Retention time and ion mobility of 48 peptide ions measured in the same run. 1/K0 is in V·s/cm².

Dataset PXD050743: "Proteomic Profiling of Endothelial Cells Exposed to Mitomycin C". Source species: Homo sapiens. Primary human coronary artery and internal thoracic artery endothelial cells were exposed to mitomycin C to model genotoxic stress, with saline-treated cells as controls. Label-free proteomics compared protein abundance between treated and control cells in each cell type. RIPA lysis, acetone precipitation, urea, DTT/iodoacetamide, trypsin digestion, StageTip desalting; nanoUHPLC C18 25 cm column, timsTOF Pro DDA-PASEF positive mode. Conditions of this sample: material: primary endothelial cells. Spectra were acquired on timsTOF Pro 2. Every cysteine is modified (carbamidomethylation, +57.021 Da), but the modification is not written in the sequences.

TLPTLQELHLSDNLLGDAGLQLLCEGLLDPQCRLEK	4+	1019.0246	62.3	1.190
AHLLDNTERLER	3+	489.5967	14.8	0.806
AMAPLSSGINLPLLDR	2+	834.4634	57.5	1.076
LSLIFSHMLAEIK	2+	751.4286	58.0	1.089
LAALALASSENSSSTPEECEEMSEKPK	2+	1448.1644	28.8	1.414
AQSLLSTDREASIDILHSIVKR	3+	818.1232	46.5	1.052
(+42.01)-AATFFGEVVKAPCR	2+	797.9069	52.4	1.067
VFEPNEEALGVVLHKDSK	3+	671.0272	35.9	0.942
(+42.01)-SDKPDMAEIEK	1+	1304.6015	16.9	1.541
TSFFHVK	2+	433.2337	17.9	0.792
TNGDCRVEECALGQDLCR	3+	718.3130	21.1	0.896
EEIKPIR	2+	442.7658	9.4	0.819
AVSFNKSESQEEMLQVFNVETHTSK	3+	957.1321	42.2	1.158
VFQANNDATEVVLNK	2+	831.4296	27.0	1.068
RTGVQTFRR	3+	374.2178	6.9	0.710
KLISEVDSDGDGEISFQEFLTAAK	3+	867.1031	54.1	1.066
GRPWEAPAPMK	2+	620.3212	18.0	0.903
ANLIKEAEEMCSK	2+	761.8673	26.8	1.059
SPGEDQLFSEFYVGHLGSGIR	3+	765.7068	53.2	0.986
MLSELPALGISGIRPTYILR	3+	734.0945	58.0	1.040
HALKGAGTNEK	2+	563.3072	0.3	0.851
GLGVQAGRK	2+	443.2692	6.3	0.810
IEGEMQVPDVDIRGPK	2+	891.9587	32.0	1.148
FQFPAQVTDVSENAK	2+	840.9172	37.9	1.073
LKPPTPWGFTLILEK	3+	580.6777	57.5	0.785
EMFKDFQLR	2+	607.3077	31.5	0.924
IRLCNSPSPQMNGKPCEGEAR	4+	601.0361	14.2	0.913
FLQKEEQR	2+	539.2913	7.1	0.883
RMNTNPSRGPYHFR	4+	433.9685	9.8	0.745
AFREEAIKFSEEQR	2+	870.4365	18.9	1.051
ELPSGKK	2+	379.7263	5.1	0.723
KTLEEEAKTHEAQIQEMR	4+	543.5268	18.3	0.855
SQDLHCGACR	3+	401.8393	6.0	0.712
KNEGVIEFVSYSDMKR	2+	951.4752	30.8	1.116
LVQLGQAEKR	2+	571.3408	11.7	0.930
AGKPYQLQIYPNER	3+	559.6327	23.9	0.830
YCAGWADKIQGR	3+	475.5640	18.4	0.764
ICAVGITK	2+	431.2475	15.1	0.770
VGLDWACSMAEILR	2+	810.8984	60.7	1.035
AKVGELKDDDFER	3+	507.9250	13.1	0.787
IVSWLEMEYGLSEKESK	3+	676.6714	48.0	0.936
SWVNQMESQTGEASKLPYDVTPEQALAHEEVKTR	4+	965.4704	43.9	1.088
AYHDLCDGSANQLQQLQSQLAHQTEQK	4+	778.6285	37.5	1.016
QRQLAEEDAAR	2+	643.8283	7.0	0.929
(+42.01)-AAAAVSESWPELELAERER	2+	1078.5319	51.9	1.242
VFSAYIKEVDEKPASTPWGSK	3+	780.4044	33.9	0.974
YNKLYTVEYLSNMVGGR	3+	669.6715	46.5	0.857
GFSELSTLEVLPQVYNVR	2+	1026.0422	58.0	1.176